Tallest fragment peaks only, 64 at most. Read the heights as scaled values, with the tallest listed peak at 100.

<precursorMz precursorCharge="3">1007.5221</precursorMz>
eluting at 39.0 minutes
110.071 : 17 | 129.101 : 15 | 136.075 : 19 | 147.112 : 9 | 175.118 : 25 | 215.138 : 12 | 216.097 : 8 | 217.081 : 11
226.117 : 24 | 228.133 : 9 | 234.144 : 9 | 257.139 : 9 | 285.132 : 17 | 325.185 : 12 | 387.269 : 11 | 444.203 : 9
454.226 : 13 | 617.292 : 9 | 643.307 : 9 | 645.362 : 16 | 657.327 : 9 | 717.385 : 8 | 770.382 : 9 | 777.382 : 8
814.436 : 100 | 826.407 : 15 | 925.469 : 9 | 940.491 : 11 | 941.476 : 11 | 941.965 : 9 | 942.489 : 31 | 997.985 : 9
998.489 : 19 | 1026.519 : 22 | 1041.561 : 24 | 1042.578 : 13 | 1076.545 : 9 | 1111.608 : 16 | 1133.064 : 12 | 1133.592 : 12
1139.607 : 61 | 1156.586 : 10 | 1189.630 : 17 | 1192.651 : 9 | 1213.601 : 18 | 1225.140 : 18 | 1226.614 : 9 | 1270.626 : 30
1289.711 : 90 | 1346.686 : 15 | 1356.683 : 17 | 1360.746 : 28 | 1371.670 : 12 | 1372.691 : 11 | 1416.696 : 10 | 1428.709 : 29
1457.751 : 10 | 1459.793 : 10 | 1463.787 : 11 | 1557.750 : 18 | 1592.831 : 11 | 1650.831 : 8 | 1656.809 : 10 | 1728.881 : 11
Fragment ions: y1 175.118, y3 387.269, y6 717.385, y7 814.436, y8 942.489, y9 1041.561, y10 1156.586, y11 1213.601, y12 1270.626, y13 1371.670, y14 1428.709, y15 1557.750, y16 1656.809, y18++ 941.476, y19++ 997.985, y21++ 1133.064, y22++ 1189.630, y23++ 1225.140, b2 217.081, b4 444.203, b6 643.307, b9 1026.519, b10 1139.607, b13 1463.787, b14 1592.831, y8-NH3 925.469, y15-H2O++ 770.382, b12-H2O 1346.686, a10 1111.608, SQ internal 216.097, PQ internal 226.117, IN internal 228.133, PQV internal 325.185, PQVE internal 454.226, y19++ iso1 998.489
Rank 1: TDINQALNRLPQVEGTGGDVQPSQDLVR
Match probability: 99%
Modifications: none | Mass error: +4.0 ppm | Bond coverage: 20 of 27 | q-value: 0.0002 | Observed mass: 3019.544 Da | Residues whose order the peaks leave open: T1-D2, I3-N4, N8-R9, P11-Q12, S23-D25, L26-V27

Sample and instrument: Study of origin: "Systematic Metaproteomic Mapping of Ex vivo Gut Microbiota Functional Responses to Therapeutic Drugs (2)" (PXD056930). Recorded for this sample: organism: human gut metagenome; material: feces (ex vivo cultured gut microbiota). For digestion, trypsin was used. Instrument: Orbitrap Exploris 480; fragmentation: HCD.